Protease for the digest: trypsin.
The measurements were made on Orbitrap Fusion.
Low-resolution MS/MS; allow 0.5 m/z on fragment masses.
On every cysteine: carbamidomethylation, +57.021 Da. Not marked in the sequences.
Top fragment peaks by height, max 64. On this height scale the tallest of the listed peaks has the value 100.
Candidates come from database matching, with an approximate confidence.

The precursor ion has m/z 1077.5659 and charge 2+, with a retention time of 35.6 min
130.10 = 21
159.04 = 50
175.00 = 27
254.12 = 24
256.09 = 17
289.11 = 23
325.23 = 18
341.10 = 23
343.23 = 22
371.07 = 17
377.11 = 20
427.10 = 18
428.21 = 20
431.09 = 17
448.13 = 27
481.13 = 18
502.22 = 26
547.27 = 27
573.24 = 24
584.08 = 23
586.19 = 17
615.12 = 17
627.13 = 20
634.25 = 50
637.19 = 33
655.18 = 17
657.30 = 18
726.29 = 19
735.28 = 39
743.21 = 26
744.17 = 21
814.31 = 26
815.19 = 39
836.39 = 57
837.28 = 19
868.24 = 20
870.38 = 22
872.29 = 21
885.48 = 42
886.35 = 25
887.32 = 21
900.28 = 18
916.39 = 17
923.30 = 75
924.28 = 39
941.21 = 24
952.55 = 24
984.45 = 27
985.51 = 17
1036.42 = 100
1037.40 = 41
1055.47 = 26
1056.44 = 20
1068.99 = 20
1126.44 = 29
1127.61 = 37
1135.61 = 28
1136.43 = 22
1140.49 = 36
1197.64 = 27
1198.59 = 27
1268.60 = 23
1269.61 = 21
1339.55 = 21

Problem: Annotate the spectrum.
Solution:
mz,ion
175.00,y1 +R
289.11,y2 +N
431.09,y4 +AA
502.22,y5 +A
573.24,y6 +A
743.21,y8 +AV
814.31,y9 +A
885.48,y10 +A
984.45,y11 +V
1055.47,y12 +A
1126.44,y13 +A
1197.64,y14 +A
1268.60,y15 +A
1339.55,y16 +A
371.07,b4
428.21,b5 +G
586.19,b7 +SA
815.19,b10 +SAA
254.12,b3-18
868.24,b11-18
343.23,a4 or y3-17
655.18,b8-18 or y7-17
726.29,b9-18 or y8-17
985.51,y11 isotope
1056.44,y12 isotope

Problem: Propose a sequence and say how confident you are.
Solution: {"SPSVGSASAAAAAAAVAAAVAAAANR": "confident, 99%"}

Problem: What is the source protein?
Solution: Sex determination protein fruitless (fru, Q8IN81, Drosophila melanogaster), residues 328 to 353.

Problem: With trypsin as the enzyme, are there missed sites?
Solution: Count: 0.